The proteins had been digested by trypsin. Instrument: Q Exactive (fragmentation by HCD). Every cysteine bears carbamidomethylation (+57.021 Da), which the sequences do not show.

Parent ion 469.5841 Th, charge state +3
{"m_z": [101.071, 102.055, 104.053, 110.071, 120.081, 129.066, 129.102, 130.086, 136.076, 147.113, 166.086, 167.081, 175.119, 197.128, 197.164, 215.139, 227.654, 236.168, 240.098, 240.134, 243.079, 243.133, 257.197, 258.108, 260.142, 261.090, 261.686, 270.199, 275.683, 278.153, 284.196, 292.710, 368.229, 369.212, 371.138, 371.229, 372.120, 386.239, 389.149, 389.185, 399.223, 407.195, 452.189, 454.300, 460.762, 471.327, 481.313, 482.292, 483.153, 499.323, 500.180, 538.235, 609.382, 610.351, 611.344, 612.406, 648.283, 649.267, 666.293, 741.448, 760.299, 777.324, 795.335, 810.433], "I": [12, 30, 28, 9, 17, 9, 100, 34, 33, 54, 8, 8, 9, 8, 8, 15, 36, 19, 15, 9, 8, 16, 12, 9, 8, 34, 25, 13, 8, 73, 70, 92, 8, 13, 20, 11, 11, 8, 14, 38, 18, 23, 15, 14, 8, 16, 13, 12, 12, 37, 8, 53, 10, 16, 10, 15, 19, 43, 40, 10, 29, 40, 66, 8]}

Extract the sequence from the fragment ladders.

Taking the precursor at m/z 469.5841 with its charge of 3+, we get a neutral mass of 1405.730 Da.

y ladder, starting at 19.018 for water plus a proton, read from the C-terminus:
y1 147.113: +128.095 = K
y2 278.153: +131.040 = M
y3 407.195: +129.042 = E
y4 538.235: +131.040 = M
y5 666.293: +128.058 = Q
y6 795.335: +129.042 = E
Subtract the last y ion from the whole peptide (MH+): 611.40 = a gap, not read here

The b series is read from the N-terminus and starts from a proton (1.007):
b2 257.197: +256.190 = maybe K + K
b3 386.239: +129.042 = E
b4 499.323: +113.084 = L/I
b5 612.406: +113.083 = L/I
b6 741.448: +129.042 = E

Result: <gap 256.190>ELLEQMEMK, incomplete where a mass is shown. I and L are not distinguished.

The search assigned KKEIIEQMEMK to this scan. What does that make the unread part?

- KK: calculated 256.190, observed 256.190
Whole peptide: calculated 1405.731 Da, measured 1405.730.

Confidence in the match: 0.99
Fragment annotation: 147.113 y1+, 278.153 y2+, 407.195 y3+, 538.235 y4+, 666.293 y5+, 795.335 y6+, 257.197 b2+, 129.102 b2++, 386.239 b3+, 499.323 b4+, 612.406 b5+, 741.448 b6+, 371.229 b6++, 130.086 y1-NH3+, 260.142 y2-H2O+, 389.185 y3-H2O+, 648.283 y5-H2O+, 649.267 y5-NH3+, 777.324 y6-H2O+, 368.229 b3-H2O+, 369.212 b3-NH3+, 481.313 b4-H2O+, 482.292 b4-NH3+, 471.327 a4+, 215.139 EI-CO internal, 240.098 EQ-H2O internal, 243.079 ME-H2O internal, 243.133 EI internal, 258.108 EQ internal, 261.090 ME internal, 371.138 EQM-H2O internal, 389.149 EQM internal, 101.071 imm Q, 102.055 imm E, 104.053 imm M